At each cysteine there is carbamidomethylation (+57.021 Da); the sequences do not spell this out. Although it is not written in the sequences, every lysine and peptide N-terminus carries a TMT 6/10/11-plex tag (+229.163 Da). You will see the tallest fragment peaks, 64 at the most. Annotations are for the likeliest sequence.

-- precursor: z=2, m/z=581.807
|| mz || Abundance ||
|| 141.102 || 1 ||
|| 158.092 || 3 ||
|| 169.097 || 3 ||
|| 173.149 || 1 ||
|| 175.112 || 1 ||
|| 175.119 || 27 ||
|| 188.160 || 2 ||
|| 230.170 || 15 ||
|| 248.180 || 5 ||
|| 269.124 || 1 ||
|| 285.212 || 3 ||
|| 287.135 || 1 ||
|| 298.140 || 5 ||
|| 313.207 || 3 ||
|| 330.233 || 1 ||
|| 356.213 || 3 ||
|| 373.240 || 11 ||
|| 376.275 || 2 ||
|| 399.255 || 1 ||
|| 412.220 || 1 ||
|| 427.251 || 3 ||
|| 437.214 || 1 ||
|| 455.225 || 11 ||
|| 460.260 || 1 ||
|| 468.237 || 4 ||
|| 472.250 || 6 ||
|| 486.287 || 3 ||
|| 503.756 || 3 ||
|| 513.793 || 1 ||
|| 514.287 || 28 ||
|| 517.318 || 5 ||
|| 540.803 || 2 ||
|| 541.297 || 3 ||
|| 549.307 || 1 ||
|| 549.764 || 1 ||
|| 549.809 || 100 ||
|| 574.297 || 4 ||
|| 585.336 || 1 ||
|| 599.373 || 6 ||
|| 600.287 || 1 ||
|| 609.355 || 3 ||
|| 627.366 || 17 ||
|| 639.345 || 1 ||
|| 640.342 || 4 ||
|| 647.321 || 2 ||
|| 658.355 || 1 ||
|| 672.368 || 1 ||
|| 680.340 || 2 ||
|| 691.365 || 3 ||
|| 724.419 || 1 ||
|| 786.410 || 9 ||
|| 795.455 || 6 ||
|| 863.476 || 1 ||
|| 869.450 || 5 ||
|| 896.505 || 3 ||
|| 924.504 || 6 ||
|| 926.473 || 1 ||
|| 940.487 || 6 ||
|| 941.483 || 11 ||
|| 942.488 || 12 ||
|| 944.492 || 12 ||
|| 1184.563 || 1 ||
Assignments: p-CH4SO++ at 549.81 | y1 at 175.12 | b4-CH4SO at 627.37 | whole tag at 230.17 | y4-NH3 at 455.23 | y7 at 786.41 | y4 at 472.25 | b7-CH4SO at 924.50 | b6-CH4SO at 795.46 | b4 at 691.37 | b2-CH4SO at 427.25 | y1-NH3 at 158.09 | y2-NH3 at 287.14 | b5-CH4SO at 724.42 | y6 at 672.37 | y5 at 585.34
Leading candidate: M[+15.9949]NSLPAER
Match probability: 0.99
Not ruled out: none in contention
Calculated mass: 1161.6015 Da | Intensity explained: 54% | Backbone bonds with an ion: 5 of 7 | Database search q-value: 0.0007 | From protein: Glycylpeptide N-tetradecanoyltransferase 1 (NMT1, P30419) | Species: Homo sapiens | Order not fixed by the main ion series: P5-E7

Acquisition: Biological source: Homo sapiens. Sample details: material: lung tissue; clinical group: never-smoker lung adenocarcinoma without EGFR or ALK alteration; extract: tryptic peptides, high-pH reversed-phase fraction, global proteome; fraction: 19. Protease: trypsin. The measurements used Q Exactive as the mass spectrometer and HCD for fragmentation.